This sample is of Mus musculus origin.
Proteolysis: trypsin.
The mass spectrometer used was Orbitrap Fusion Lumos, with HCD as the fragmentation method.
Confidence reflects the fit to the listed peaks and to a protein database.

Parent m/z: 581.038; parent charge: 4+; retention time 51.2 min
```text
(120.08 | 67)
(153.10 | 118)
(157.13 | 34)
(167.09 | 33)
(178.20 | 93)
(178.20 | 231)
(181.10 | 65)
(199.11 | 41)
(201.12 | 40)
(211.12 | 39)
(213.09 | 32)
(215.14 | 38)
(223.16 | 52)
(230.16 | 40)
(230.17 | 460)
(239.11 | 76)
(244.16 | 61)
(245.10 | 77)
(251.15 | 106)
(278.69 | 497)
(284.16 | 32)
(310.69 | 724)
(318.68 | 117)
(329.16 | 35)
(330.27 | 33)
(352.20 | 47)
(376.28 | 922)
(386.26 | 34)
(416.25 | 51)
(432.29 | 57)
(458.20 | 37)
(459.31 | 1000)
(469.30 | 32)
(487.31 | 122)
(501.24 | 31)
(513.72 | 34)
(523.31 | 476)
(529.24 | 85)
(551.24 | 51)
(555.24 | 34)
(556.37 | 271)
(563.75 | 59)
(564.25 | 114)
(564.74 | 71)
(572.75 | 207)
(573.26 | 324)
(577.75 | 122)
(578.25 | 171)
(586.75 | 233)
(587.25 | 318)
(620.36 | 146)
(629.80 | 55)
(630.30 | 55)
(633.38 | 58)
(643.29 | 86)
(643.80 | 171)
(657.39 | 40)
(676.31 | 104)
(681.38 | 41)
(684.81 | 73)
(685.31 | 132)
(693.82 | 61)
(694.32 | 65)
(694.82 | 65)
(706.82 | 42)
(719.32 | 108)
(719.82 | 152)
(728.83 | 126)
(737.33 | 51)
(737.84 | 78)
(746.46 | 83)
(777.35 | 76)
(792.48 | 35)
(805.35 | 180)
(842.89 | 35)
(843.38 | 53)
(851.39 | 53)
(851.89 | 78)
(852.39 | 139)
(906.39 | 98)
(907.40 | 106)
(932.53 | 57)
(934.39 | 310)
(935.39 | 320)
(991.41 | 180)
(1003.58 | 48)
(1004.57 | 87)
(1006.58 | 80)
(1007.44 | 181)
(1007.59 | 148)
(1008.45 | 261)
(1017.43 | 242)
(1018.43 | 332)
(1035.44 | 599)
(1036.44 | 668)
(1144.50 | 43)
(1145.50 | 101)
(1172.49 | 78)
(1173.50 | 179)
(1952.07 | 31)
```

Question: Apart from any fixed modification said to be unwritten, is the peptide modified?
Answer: Yes (oxidation on M17 and a TMT 6/10/11-plex tag on K18).

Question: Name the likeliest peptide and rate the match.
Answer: GDREAFEETHLTSLDPM(ox)K(tmt) (near certain)

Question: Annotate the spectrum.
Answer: imm F at 120.08, cleaved tag at 230.17, y3-CH4SO^2 at 278.69, y3^2 at 310.69, b3 at 329.16, int. THL at 352.20, y1 at 376.28, b4 at 458.20, y2-CH4SO at 459.31, a5 at 501.24, y2 at 523.31, b5 at 529.24, y3-CH4SO at 556.37, b10-H2O^2 at 577.75, b10-H2O^2 M+1 at 578.25, b10^2 at 586.75, b10^2 M+1 at 587.25, y3 at 620.36, b11^2 at 643.29, b6 at 676.31, b12-H2O^2 at 684.81, b12^2 at 693.82, b12^2 M+1 at 694.32, b12^2 M+2 at 694.82, b13^2 at 737.33, b13^2 M+1 at 737.84, a7 at 777.35, b7 at 805.35, b15^2 at 851.39, b15^2 M+1 at 851.89, b15^2 M+2 at 852.39, a8 at 906.39, a8 M+1 at 907.40, b8 at 934.39, b8 M+1 at 935.39, a9 at 1007.44, b9-H2O at 1017.43, b9 at 1035.44, b9 M+1 at 1036.44, a10 at 1144.50, b10 at 1172.49

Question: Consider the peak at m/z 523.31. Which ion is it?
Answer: That peak, m/z 523.31, is y2: the last 2 residues (MK), charge 1+.

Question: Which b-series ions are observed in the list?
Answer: b3, b4, b5, b6, b7, b8, b9, b10, b11, b12, b13 and b15.